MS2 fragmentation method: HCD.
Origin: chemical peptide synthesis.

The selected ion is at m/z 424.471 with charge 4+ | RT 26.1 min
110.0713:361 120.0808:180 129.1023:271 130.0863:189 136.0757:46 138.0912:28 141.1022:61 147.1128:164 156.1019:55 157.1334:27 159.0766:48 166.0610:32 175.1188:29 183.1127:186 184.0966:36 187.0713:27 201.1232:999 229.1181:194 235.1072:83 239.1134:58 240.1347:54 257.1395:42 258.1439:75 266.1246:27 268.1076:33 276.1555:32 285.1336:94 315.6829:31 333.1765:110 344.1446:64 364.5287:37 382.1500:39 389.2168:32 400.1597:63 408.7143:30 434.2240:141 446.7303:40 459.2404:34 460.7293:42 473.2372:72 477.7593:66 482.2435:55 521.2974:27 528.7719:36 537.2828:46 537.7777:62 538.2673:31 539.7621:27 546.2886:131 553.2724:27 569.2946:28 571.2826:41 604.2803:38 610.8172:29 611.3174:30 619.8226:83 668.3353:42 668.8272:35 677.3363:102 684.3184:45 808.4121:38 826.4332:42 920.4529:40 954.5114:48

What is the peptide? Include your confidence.
LDLDFHQRVHTGEK, probability 0.99

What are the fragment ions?
  110.07 imm. H
  120.08 imm. F
  129.10 y1-H2O
  130.09 y1-NH3
  147.11 y1
  159.08 internal TG
  187.07 internal GE
  201.12 a2
  229.12 b2
  239.11 internal HT
  257.14 internal FH-CO
  258.14 y2-H2O
  266.12 internal HQ
  276.16 y2
  285.13 internal FH
  333.18 y3
  344.14 internal DLD
  364.53 y9 3+
  400.16 internal DFH
  434.22 y4
  477.76 y8 2+
  521.30 internal HQRV
  537.28 y9-H2O 2+
  537.78 y9-NH3 2+
  546.29 y9 2+
  553.27 y5-H2O
  569.29 internal FHQR
  571.28 y5
  610.82 y10-H2O 2+
  611.32 y10-H2O 2+ iso1
  619.82 y10 2+
  668.34 y11-H2O 2+
  668.83 y11-NH3 2+
  677.34 y11 2+
  954.51 y8

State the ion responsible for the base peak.
m/z 201.1232 is labelled a2, which refers to the first 2 residues (LD), charge 1+, minus CO.

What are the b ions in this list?
b2.